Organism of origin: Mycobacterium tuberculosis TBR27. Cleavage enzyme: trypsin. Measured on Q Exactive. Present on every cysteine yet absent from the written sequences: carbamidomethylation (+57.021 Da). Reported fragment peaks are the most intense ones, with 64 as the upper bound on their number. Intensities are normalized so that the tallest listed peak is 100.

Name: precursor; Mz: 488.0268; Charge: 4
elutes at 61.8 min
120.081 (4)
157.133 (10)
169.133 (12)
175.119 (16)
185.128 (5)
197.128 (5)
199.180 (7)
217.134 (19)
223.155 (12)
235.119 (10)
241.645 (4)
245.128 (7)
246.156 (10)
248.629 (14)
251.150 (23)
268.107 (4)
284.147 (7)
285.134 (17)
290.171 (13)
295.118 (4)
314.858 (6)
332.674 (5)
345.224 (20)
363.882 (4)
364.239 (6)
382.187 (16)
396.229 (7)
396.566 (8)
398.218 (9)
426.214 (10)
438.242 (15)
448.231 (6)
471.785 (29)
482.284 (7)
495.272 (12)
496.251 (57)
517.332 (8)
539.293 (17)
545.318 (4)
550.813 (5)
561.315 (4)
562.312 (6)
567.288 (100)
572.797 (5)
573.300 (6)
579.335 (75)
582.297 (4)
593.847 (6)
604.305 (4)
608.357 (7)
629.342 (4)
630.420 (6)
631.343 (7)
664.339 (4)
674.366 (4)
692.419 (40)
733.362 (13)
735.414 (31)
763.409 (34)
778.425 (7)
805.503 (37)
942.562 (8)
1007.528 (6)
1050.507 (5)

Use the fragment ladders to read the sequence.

Precursor record: m/z 488.0268 | charge 4+ | neutral mass 1948.078 Da.

y series, C-terminal residue first, counted from water plus a proton (19.018):
y1 175.119: +156.101 = R
y2 246.156: +71.037 = A
y3 345.224: +99.068 = V
y4 482.284: +137.060 = H
y5 579.335: +97.051 = P
y6 692.419: +113.084 = L/I
y7 805.503: +113.084 = L/I
y8 942.562: +137.059 = H
Difference between MH+ and the last y ion: 1006.52 = a gap that this step does not resolve

In the b series, reading runs from the N-terminus and begins at a proton (1.007):
b ion 496.251: +495.244 = a gap that this step does not resolve
b ion 567.288: +71.037 = A
b ion 664.339: +97.051 = P
b ion 763.409: +99.070 = V
b ion 1007.528: +244.119 = possibly F + P, or L/I + M

These singly charged ions give only part of the sequence: [gap 495.244]APV[gap 244.119]HLLPHVAR. L is written for L/I.

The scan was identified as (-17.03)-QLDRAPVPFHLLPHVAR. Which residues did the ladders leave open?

(-17.03)-QLDR weighs 495.244, for the gap of 495.244.
PF weighs 244.121, for the gap of 244.119.
The peptide's calculated mass is 1948.080 Da.

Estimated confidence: firm, 99%
Fragment assignments:
mz,ion
120.081,F immonium
175.119,y1
197.128,a2
217.134,internal-PF-CO
223.155,internal-HL-CO
235.119,internal-PH
241.645,y4^2+
245.128,internal-PF
246.156,y2
248.629,b4^2+
251.150,internal-HL
284.147,b5^2+
285.134,internal-FH
290.171,y5^2+
314.858,y8^3+
332.674,b6^2+
345.224,y3
363.882,y9^3+
364.239,internal-HLL
382.187,internal-PFH
396.229,y10^3+
396.566,y10^3+ iso1
398.218,internal-FHL
471.785,y8^2+
482.284,y4
495.272,internal-PFHL
496.251,b4
539.293,a5
545.318,y9^2+
562.312,y5-NH3
567.288,b5
572.797,b10^2+
573.300,b10^2+ iso1
579.335,y5
593.847,y10^2+
608.357,internal-PFHLL
629.342,b11^2+
664.339,b6
692.419,y6
735.414,a7
763.409,b7
805.503,y7
942.562,y8
1007.528,b9